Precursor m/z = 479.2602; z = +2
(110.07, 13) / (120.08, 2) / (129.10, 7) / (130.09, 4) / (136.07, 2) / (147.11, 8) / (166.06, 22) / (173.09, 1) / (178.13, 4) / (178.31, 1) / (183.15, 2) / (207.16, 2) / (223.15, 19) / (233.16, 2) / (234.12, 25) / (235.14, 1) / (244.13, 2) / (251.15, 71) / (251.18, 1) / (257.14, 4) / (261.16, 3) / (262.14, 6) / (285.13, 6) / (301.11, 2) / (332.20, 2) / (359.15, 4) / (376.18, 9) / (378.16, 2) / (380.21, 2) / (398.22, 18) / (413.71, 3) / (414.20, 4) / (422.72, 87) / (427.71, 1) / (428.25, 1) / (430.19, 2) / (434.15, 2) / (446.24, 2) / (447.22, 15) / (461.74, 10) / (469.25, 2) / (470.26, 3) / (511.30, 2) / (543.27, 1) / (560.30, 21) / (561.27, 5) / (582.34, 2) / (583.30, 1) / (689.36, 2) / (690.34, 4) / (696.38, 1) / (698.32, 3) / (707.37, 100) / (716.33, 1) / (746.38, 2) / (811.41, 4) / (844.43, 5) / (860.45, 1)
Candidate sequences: {"LHFLANDK": "firm, 99%"}
Calculated monoisotopic mass: 956.5080 Da
Share of listed intensity explained: 83%
Order taken from the database: none
Annotation: 147.11 is y1 | 262.14 is y2 | 376.18 is y3 | 447.22 is y4 | 560.30 is y5 | 707.37 is y6 | 844.43 is y7 | 422.72 is y7 2+ | 251.15 is b2 | 398.22 is b3 | 511.30 is b4 | 582.34 is b5 | 696.38 is b6 | 811.41 is b7 | 129.10 is y1-H2O | 130.09 is y1-NH3 | 244.13 is y2-H2O | 359.15 is y3-NH3 | 430.19 is y4-NH3 | 543.27 is y5-NH3 | 689.36 is y6-H2O | 690.34 is y6-NH3 | 413.71 is y7-H2O 2+ | 414.20 is y7-NH3 2+ | 380.21 is b3-H2O | 223.15 is a2 | 470.26 is precursor-H2O 2+ | 233.16 is internal FL-CO | 257.14 is internal HF-CO | 261.16 is internal FL | 285.13 is internal HF | 301.11 is internal AND | 332.20 is internal FLA | 446.24 is internal FLAN | 469.25 is internal HFLA | 110.07 is Imm-H | 120.08 is Imm-F

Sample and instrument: The study covers Yarrowia lipolytica and Rhodotorula toruloides. Conditions of this sample: strain: IFO0880; material: cells; method: label-free data-dependent acquisition, Orbitrap Fusion Lumos. The protease used was trypsin. Precursor fragmentation: HCD.